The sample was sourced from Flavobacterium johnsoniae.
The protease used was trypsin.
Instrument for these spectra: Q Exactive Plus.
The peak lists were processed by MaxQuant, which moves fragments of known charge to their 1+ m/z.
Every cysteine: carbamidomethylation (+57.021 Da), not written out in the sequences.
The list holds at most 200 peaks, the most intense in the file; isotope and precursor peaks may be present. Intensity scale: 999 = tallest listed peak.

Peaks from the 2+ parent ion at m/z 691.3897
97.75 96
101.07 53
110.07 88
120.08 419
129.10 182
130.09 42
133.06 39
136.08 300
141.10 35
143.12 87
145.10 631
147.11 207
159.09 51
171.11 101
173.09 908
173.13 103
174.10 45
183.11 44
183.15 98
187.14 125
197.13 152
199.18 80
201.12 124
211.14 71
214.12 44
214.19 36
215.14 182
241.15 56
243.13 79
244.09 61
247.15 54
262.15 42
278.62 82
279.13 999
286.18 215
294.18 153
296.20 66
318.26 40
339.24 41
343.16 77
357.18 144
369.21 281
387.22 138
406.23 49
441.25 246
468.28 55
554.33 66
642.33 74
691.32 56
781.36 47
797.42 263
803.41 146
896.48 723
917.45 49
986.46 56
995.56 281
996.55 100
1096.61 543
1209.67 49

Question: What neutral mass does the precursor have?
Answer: In daltons, 1380.765, from (m/z − 1.00728) × 2.

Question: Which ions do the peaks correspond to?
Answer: y1+ +K = 147.11, y2+ +F = 294.18, y3+ +F = 441.25, y4+ +L = 554.33, y6+ +NE = 797.42, y7+ +V = 896.48, y8+ +V = 995.56, y9+ +T = 1096.61, y10+ +L = 1209.67, b2+ +TA = 173.09, b3+ +L = 286.18, b4+ +T = 387.22, y1-H2O+ = 129.10, y1-NH3+ = 130.09, b4-H2O+ = 369.21, b5-H2O+ = 468.28, a2+ = 145.10, int(TV-CO) = 173.13, int(TV-H2O) = 183.11, int(LT-CO) = 187.14, int(LT-H2O) = 197.13, int(TV) = 201.12, int(VN) = 214.12, int(LT) = 215.14, int(EL) = 243.13, int(NE) = 244.09, int(VNE) = 343.16, int(NEL) = 357.18, F immonium = 120.08, b2+ isotope = 174.10

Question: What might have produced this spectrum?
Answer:
- TALTVVNELFFK (prob. 0.99)